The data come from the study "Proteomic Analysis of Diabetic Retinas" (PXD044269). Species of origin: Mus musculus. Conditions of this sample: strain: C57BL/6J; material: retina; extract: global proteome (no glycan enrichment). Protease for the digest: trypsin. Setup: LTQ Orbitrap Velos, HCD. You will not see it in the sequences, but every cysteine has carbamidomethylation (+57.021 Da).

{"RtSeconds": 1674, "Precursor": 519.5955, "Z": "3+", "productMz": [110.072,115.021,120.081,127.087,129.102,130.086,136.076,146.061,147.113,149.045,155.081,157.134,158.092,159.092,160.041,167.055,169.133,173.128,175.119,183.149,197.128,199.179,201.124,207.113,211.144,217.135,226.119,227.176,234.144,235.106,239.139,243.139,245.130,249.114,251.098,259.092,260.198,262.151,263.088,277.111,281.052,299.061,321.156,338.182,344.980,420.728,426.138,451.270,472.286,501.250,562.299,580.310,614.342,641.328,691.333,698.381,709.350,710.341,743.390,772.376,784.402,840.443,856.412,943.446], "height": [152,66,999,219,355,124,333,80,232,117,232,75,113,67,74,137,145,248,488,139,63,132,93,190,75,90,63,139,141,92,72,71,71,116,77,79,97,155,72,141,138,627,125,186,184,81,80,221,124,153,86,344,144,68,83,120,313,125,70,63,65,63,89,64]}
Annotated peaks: 120.081 [F immonium]; 175.119 [y1]; 580.310 [y4]; 136.076 [Y immonium]; 709.350 [y5]; 451.270 [y3]; 338.182 [y2]; 501.250 [b5]; 321.156 [y2-NH3]; 158.092 [y1-NH3]; 856.412 [y6]; 562.299 [y4-H2O]; 691.333 [y5-H2O]; 943.446 [y7]; 226.119 [b2-NH3]
Top hit: KNNSGLSFEELYR
Confidence in the match: very strong
Cleavages seen: 8 of 12
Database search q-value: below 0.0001
Order taken from the database: K1-G5